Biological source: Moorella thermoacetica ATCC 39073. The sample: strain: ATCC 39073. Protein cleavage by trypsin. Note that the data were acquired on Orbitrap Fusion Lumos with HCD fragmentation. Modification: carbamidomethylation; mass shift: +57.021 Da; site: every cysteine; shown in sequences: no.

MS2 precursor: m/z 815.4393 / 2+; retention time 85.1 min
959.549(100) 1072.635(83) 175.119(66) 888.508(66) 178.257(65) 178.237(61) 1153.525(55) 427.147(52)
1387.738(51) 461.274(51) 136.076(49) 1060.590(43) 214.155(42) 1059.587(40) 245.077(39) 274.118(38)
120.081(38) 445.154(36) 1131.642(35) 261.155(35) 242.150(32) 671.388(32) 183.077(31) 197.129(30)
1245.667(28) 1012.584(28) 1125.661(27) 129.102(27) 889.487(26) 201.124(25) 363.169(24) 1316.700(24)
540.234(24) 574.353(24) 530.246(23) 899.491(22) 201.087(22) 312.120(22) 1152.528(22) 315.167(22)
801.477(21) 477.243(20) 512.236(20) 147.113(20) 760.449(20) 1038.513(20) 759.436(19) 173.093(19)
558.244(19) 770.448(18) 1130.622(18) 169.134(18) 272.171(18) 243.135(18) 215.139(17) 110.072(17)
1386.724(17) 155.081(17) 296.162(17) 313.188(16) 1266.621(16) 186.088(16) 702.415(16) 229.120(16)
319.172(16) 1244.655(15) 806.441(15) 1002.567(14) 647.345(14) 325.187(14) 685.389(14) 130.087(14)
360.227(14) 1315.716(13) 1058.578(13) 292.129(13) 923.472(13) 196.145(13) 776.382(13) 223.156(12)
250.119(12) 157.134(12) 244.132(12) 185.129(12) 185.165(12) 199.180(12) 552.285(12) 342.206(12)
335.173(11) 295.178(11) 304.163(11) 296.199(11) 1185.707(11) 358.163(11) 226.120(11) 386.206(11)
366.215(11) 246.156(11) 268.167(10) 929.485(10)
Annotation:
  147.113 y1 +K
  261.155 y2 +N
  360.227 y3 +V
  461.274 y4 +T
  574.353 y5 +I
  702.415 y6 +Q
  801.477 y7 +V
  888.508 y8 +S
  959.549 y9 +A
  1072.635 y10 +L
  1185.707 y11 +I
  201.087 b2 +EA
  445.154 b4 +ED
  558.244 b5 +I
  129.102 y1-H2O
  130.087 y1-NH3
  244.132 y2-NH3
  685.389 y6-NH3
  183.077 b2-H2O
  312.120 b3-H2O
  427.147 b4-H2O
  540.234 b5-H2O
  1038.513 b10-H2O
  173.093 a2
  530.246 a5
  806.441 parent-H2O^2
  315.167 int(SVQ)
  358.163 int(EDI)
  386.206 int(ASVQ)
Best hit: EAEDILASVQITVNK
Chance of being right: 99%
Mods: none
Calculated monoisotopic mass: 1628.8621 Da
Precursor mass error: +1.2 ppm
Bond coverage: 12 of 14
Protein: Serine hydroxymethyltransferase (glyA, Q2RFW7)
Species: Moorella thermoacetica
Observed mass: 1628.864 Da
Stretches of unproven order: E1-A2, E3-D4